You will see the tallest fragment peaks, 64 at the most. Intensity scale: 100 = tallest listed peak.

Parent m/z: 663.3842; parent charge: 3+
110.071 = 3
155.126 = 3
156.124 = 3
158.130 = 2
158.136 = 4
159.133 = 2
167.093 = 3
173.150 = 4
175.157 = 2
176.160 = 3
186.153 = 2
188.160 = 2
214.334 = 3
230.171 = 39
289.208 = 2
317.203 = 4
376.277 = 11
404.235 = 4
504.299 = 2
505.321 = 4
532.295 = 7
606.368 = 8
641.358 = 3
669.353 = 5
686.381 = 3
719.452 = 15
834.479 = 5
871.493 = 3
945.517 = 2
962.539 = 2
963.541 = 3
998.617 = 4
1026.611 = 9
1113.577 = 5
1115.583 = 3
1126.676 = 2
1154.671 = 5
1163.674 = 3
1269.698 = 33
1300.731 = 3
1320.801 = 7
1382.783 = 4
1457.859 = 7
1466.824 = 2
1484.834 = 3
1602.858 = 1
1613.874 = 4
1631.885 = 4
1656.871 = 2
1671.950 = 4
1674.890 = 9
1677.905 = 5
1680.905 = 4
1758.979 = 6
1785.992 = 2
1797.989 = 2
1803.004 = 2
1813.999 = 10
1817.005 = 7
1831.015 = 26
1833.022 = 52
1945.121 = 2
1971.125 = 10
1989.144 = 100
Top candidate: (tmt)-SSQHK(tmt)QDLTEK(tmt) (very high)
Modifications: a TMT 6/10/11-plex tag on the N-terminus, a TMT 6/10/11-plex tag on K5 and a TMT 6/10/11-plex tag on K11 | Elemental formula: C77[13C]12H149N20[15N]3O27 | Bond coverage: 10 of 10 | Protein: Cytoskeleton-associated protein 4 (CKAP4, Q07065) | Location: 178-188 | Species: Homo sapiens | Observed mass: 1987.131 Da | Order taken from the database: none
Interpreted peaks: 110.071 is imm(H), 230.171 is intact tag, 289.208 is a(1), 317.203 is b(1), 376.277 is y(1), 404.235 is b(2), 504.299 is a(3), 505.321 is y(2), 532.295 is b(3), 606.368 is y(3), 641.358 is a(4), 669.353 is b(4), 719.452 is y(4), 834.479 is y(5), 945.517 is y(6)-17, 962.539 is y(6), 998.617 is a(5), 1026.611 is b(5), 1126.676 is a(6), 1154.671 is b(6), 1269.698 is b(7), 1382.783 is b(8), 1671.950 is y(10)

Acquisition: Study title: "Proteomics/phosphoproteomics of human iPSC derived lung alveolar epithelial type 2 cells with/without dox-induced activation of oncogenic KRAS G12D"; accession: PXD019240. Organism(s): Homo sapiens. The sample: strain: iPSC line with NKX2-1 GFP and SFTPC tdTomato reporters; material: iPSC-derived alveolar epithelial type 2 cells; genotype: doxycycline-inducible KRAS G12D in AAVS1; extract: whole proteome; tmt mix: doxycycline vs vehicle. Proteins were cut into peptides with trypsin. Note that the instrument was Q Exactive HF-X. Fragment m/z values are singly charged equivalents where a charge could be assigned, and as recorded otherwise.